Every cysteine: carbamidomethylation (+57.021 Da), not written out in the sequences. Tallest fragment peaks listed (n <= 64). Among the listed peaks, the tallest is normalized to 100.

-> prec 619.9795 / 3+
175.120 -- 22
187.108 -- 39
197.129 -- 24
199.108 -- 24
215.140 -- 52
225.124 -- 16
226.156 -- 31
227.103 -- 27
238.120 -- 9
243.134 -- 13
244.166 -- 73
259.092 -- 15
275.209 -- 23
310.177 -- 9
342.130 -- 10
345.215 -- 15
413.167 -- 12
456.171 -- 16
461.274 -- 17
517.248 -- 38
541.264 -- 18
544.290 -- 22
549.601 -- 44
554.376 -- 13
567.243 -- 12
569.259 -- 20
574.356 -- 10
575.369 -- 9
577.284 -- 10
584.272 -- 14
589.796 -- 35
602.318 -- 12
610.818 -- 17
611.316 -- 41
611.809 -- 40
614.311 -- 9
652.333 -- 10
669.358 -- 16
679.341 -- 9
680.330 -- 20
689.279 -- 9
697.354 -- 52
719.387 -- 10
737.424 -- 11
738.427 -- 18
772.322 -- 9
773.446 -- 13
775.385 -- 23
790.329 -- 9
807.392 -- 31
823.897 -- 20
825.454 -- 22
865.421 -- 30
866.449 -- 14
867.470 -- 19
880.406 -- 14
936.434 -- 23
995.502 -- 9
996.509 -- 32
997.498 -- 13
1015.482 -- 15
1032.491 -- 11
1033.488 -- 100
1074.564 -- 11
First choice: KPEDNLKPEGEFETPK
Estimated confidence: confident
Molecular formula: C82H128N20O29 | Calculated monoisotopic mass: 1856.9156 Da | Error: +0.6 ppm | Explained intensity: 44% | Stretches of unproven order: E3-N5, G10-E13, P15-K16
Peak identities: 1033.488 y9+, 244.166 y2+, 697.354 b6+, 517.248 y9++, 226.156 b2+, 807.392 y7+, 865.421 y15++, 227.103 b4-NH3++, 936.434 y8+, 825.454 b7+, 569.259 PEDNL internal, 680.330 b6-NH3+, 669.358 a6+, 456.171 PEDN internal, 1015.482 y9-H2O+, 345.215 y3+, 584.272 b5+, 567.243 b5-NH3+, 413.167 PEGE internal, 577.284 y15+++, 342.130 PED internal, 689.279 PEGEFE internal, 679.341 b6-H2O+, 614.311 p-NH3+++
Looks chimeric with: ELEEYIADKK, charge 2, m/z 619.32; its peaks: 243.134 b2+, 275.209 y2+, 461.274 y4+, 574.356 y5+, 737.424 y6+, 995.502 y8+

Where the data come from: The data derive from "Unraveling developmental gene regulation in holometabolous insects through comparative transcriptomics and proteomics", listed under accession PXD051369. The analysed material came from Bombyx mori. Protease for the digest: trypsin. Fragment spectra were generated by HCD and measured on Orbitrap Exploris 480.